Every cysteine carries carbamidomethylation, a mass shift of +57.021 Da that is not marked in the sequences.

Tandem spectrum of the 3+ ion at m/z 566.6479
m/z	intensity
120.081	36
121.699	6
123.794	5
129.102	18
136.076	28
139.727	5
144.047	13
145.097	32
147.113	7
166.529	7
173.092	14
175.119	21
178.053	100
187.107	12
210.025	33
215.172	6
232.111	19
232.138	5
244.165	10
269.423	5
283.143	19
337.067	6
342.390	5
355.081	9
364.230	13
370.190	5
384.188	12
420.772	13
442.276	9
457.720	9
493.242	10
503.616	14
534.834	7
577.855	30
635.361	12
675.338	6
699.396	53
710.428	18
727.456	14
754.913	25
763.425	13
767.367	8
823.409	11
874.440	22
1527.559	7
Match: TAQGADSNILPSVIRR - probable
Modifications: none; Precursor error: -0.1 ppm; Intensity explained: 38%; Bond coverage: 7 of 15; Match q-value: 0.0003; Species: Aspergillus brasiliensis; Measured neutral mass: 1696.922 Da
Peak annotations:
y1	175.12
y6	727.46
y6^2	364.23
y7^2	420.77
y10^2	577.86
y11^2	635.36
y13^2	699.40
y14^2	763.43
b2	173.09
y6-NH3	710.43
y14-NH3^2	754.91
b3-H2O	283.14
a2	145.10

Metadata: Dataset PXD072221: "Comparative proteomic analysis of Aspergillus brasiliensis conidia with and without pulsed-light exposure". The sample was obtained from Aspergillus brasiliensis CBS 101740. Experimental condition: strain: CBS 101740; material: conidia; treatment: pulsed light; dose: 1.24 J/cm2. The protease here was trypsin. The instrument used was Q Exactive HF.